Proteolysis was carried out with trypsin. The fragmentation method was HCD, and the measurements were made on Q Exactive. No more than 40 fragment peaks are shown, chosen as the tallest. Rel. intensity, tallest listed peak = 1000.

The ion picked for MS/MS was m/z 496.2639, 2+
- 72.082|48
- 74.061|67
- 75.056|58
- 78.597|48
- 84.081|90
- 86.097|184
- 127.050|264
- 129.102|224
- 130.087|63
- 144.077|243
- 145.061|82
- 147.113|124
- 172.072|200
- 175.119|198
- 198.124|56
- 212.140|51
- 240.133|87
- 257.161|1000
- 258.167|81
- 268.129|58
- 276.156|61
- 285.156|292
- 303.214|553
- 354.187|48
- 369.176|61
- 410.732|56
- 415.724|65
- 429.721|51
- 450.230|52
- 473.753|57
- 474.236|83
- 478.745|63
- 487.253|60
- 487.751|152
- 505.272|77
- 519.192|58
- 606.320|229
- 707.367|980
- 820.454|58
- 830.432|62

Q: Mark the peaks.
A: 175.119 is y(1) +R, 303.214 is y(2) +K, 505.272 is y(4) +SD, 606.320 is y(5) +T, 707.367 is y(6) +T, 354.187 is y(6)++, 820.454 is y(7) +L, 410.732 is y(7)++, 172.072 is b(1) +(cam)-N, 285.156 is b(2) +L, 487.253 is b(4) +TT, 268.129 is b(2)-NH3, 369.176 is b(3)-NH3, 144.077 is a(1), 257.161 is a(2), 487.751 is prec-NH3++, 74.061 is T immonium, 84.081 is K-NH3 immonium, 86.097 is L/I immonium

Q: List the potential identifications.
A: (cam)-NLTTSDKR (prob. 0.85)

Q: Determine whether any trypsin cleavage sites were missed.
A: Count: 1. Location: after K7.